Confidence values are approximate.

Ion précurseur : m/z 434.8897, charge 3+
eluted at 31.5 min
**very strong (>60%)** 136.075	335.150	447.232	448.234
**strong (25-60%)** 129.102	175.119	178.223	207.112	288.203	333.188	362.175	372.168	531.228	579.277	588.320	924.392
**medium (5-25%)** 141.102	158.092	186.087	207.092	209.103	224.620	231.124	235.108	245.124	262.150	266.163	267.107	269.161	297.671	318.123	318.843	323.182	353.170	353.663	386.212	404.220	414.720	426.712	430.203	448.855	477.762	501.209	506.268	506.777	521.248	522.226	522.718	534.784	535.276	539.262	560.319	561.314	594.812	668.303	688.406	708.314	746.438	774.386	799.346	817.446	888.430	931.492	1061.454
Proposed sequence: YAHEK[+114.0429]LNASR (confidence 99%)
Modified residues: a diglycine remnant of ubiquitin on K5
Theoretical neutral mass: 1301.6476 Da
Precursor error: -0.3 ppm
Matched intensity: 33%
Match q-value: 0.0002
Protein match: Alanine--tRNA ligase, cytoplasmic (AARS1, P49588)
Taxon: Homo sapiens
Neutral mass: 1301.647 Da
Ion assignments:
imm Y 136.075
y1-NH3 158.092
y1 175.119
a2 207.112
b2 235.108
y2-NH3 245.124
y2 262.150
y3 333.188
b3 372.168
y4-NH3 430.203
y4 447.232
b4 501.209
y8²⁺ 534.784
y5 560.319
y7 931.492

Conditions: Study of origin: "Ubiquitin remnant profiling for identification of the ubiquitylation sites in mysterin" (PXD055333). Species sampled: Homo sapiens. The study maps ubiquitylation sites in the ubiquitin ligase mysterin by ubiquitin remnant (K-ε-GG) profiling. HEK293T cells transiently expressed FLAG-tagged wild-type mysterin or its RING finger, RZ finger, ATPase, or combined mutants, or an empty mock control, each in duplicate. Recorded for this sample: strain: HEK293T; material: cells; genotype: mysterin ATPase mutant (K2426A/K2775A) overexpression; extract: K-ε-GG ubiquitin remnant peptide enrichment. Protein cleavage by trypsin. Acquisition details: instrument Orbitrap Fusion Lumos, fragmentation HCD.